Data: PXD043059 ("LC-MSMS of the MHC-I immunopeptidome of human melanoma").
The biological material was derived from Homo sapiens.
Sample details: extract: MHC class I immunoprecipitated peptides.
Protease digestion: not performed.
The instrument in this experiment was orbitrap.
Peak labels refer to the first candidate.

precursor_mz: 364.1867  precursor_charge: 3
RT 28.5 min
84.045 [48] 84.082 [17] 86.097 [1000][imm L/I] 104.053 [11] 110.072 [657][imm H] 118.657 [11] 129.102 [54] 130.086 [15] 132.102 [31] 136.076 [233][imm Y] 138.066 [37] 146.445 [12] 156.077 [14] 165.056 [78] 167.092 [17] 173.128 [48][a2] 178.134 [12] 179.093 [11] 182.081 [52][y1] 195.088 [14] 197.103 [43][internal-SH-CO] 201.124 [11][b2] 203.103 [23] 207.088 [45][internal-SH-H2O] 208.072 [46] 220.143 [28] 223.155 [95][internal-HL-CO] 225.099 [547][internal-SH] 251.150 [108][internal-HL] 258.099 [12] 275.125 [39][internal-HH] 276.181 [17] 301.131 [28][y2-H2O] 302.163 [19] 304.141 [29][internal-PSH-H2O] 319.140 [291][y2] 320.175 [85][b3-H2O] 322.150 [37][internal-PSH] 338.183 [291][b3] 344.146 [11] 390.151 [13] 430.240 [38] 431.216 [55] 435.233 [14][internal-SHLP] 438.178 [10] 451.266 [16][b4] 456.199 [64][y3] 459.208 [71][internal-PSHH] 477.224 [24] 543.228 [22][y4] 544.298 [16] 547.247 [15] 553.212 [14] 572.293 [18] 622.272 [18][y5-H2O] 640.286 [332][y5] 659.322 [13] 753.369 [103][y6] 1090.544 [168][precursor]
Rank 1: LSHLPSHHY (99%)
Modified residues: none | Formula: C50H71N15O13 | Error: +2.5 ppm | Backbone bonds with an ion: 7 of 8 | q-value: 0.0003 | Order not shown by the fragments: L1-S2